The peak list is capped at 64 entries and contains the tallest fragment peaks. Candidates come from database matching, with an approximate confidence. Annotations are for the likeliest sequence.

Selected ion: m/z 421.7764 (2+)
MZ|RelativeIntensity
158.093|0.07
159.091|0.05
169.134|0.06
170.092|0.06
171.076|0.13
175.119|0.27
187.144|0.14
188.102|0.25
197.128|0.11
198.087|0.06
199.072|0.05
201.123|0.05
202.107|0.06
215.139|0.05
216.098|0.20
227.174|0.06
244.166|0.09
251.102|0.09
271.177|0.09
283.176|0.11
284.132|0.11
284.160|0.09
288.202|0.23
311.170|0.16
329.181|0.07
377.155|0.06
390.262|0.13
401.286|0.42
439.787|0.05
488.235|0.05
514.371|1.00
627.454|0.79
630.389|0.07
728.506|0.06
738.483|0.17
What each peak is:
ion	m/z
y1 +R	175.119
y2 +L	288.202
y3 +L	401.286
y4 +L	514.371
y5 +L	627.454
y6 +T	728.506
b2 +NT	216.098
b3 +L	329.181
y1-NH3	158.093
y2-NH3	271.177
b2-H2O	198.087
b2-NH3	199.072
b3-H2O	311.170
a2	188.102
int. TL-CO	187.144
int. TL-H2O	197.128
int. TL	215.139
int. LL	227.174
Putative peptide: NTLLLLR, high, 99%
Modified residues: none; Elemental formula: C38H71N11O10; Error: -0.3 ppm; Explained intensity: 74%; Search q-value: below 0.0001; Source protein: UDP-N-acetylglucosamine 1-carboxyvinyltransferase (murA, O67315); Protein positions: 61-67; Measured neutral mass: 841.538 Da; Order taken from the database: none

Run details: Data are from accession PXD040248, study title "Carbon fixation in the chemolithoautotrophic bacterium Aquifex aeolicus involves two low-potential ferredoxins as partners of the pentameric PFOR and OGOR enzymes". The biological source of the sample is Aquifex aeolicus. Sample details: strain: VF5; material: cells; medium: SME mineral medium with H2/CO2 and thiosulfate; time: late exponential phase; extract: soluble fraction. Enzyme used for proteolysis: trypsin. Spectra were recorded on Q Exactive using HCD fragmentation.